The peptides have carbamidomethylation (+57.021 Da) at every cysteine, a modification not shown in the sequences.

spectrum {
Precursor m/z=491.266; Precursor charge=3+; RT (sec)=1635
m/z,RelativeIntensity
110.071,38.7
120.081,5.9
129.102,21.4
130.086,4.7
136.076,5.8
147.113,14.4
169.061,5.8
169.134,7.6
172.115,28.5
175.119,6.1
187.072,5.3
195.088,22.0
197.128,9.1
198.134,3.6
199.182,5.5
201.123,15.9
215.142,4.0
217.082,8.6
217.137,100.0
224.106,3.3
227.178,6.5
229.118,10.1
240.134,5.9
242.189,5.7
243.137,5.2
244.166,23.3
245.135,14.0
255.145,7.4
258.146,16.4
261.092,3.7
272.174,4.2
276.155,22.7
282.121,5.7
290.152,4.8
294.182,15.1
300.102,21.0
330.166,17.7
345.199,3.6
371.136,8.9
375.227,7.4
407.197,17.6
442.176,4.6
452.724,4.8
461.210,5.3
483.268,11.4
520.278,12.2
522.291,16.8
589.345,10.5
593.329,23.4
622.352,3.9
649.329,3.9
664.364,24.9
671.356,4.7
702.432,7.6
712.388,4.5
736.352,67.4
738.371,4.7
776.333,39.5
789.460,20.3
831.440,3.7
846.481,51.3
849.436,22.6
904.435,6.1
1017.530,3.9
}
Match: CKTPHRVAFVEK
ID confidence: 0.85
Modifications: only the fixed ones
Molecular formula: C65H106N20O17S
Monoisotopic mass: 1470.7766 Da
Intensity explained: 19%
Fragment matches: {"147.113": "y_1 +K", "276.155": "y_2 +E", "375.227": "y_3 +V", "522.291": "y_4 +F", "593.329": "y_5 +A", "129.102": "y_1-18", "130.086": "y_1-17", "258.146": "y_2-18", "110.071": "Imm-H", "120.081": "Imm-F"}
Further peaks fit a co-eluting peptide: MLSEIMEK, 2+, precursor 490.74. Ions: y_3 407.197, y_4 520.278, y_6 736.352, y_7 849.436

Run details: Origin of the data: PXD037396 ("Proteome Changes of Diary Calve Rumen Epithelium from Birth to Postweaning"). The sample was prepared from Bos taurus. Recorded for this sample: strain: Holstein; material: rumen epithelium. Enzyme used for proteolysis: trypsin. Mass spectrometer: Q Exactive HF. Fragmentation method: HCD.